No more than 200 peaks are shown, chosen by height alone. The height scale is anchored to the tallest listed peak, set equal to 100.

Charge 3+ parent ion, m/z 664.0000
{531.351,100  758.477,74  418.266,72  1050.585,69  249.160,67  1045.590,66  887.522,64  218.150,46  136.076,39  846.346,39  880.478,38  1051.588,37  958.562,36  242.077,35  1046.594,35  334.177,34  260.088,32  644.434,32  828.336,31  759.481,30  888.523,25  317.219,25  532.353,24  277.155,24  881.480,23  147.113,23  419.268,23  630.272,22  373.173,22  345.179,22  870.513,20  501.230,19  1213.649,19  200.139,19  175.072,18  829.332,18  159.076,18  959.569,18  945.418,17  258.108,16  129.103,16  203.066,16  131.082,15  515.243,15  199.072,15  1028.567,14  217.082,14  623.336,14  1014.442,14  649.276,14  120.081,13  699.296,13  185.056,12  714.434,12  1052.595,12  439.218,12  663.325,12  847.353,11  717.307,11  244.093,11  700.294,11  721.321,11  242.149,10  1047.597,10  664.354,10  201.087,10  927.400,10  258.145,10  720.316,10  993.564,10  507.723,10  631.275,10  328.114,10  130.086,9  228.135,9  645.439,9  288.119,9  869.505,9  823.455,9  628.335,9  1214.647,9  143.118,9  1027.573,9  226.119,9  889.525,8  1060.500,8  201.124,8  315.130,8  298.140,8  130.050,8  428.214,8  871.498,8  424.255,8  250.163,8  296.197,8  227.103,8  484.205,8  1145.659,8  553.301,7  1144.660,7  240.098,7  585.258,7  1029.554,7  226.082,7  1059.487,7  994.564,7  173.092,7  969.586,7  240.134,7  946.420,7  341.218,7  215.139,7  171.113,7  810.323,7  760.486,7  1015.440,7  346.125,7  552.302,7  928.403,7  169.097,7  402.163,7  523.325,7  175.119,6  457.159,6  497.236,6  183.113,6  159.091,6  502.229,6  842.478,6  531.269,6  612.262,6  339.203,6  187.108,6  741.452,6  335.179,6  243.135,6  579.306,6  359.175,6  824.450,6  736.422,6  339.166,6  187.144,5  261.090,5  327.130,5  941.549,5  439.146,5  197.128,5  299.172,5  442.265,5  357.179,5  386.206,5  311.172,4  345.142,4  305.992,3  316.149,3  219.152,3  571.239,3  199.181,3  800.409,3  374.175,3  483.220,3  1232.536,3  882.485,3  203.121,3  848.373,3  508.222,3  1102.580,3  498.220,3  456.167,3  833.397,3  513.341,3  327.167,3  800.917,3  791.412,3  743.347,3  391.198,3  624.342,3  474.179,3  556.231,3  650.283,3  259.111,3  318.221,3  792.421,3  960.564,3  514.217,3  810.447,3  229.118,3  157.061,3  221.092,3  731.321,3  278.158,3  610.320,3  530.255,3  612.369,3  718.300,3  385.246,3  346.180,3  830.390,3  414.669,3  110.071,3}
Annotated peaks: 129.10 y1-H2O, 130.09 y1-NH3, 131.08 internal-SA-CO, 143.12 internal-GL-CO, 147.11 y1, 159.08 internal-SA, 169.10 internal-VS-H2O, 171.11 internal-GL, 173.09 internal-AE-CO, 175.07 a2, 185.06 b2-H2O, 187.11 internal-VS, 187.14 internal-LT-CO, 197.13 internal-LT-H2O, 199.07 internal-ES-H2O, 200.14 y2-H2O, 201.09 internal-AE, 201.12 y2-NH3, 203.07 b2, 215.14 internal-LT, 217.08 internal-ES, 218.15 y2, 219.15 y2 iso1, 226.08 internal-EN-H2O, 228.14 internal-NI, 229.12 internal-EV, 240.10 internal-QE-H2O, 240.13 internal-SGL-H2O, 242.08 b3-H2O, 242.15 internal-LQ, 244.09 internal-EN, 258.11 internal-QE, 258.15 internal-SGL, 259.11 internal-QE iso1, 260.09 b3, 261.09 b3 iso1, 288.12 internal-SAE, 298.14 internal-SEV-H2O, 299.17 internal-GLQ, 315.13 internal-AEN, 316.15 internal-SEV, 317.22 y3, 318.22 y3 iso1, 327.13 internal-QES-H2O, 328.11 internal-ESE-H2O, 339.17 internal-ENI-H2O, 341.22 internal-NIL, 345.14 internal-QES, 345.18 a4, 346.13 internal-ESE, 346.18 a4 iso1, 357.18 internal-ENI, 373.17 b4, 374.18 b4 iso1, 385.25 internal-LTVA, 386.21 internal-SGLQ, 402.16 internal-SAEN, 418.27 y4, 419.27 y4 iso1, 428.21 internal-GLQE, 442.27 internal-NILT, 483.22 b5-H2O, 484.21 b5-NH3, 501.23 b5, 502.23 b5 iso1, 513.34 y5-H2O, 531.35 y5, 532.35 y5 iso1, 612.26 b6-H2O, 630.27 b6, 631.28 b6 iso1, 644.43 y6, 645.44 y6 iso1, 699.30 b7-H2O, 700.29 b7-H2O iso1, 717.31 b7, 741.45 y7-NH3, 758.48 y7, 759.48 y7 iso1, 760.49 y7 iso2, 800.41 y15-H2O++, 800.92 y15-H2O++ iso1, 828.34 b8-H2O, 829.33 b8-H2O iso1, 846.35 b8, 847.35 b8 iso1, 869.51 y8-H2O, 887.52 y8, 888.52 y8 iso1, 889.53 y8 iso2, 927.40 b9-H2O, 928.40 b9-H2O iso1, 945.42 b9, 946.42 b9 iso1, 958.56 y9, 959.57 y9 iso1, 960.56 y9 iso2, 1014.44 b10-H2O, 1015.44 b10-H2O iso1, 1027.57 y10-H2O, 1028.57 y10-NH3, 1045.59 y10, 1046.59 y10 iso1, 1047.60 y10 iso2, 1144.66 y11, 1145.66 y11 iso1, 1232.54 b12
Peptide call: DSGLQESEVSAENILTVAK (confidence 90%)
Modifications: none
Elemental formula: C83H140N22O34
Matched intensity: 65%
Source protein: WASH complex subunit 3 (WASHC3, Q9Y3C0)
Location: 114-132
Measured neutral mass: 1988.978 Da

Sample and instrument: In terms of species, the sample is from Homo sapiens. The fragments were produced by HCD.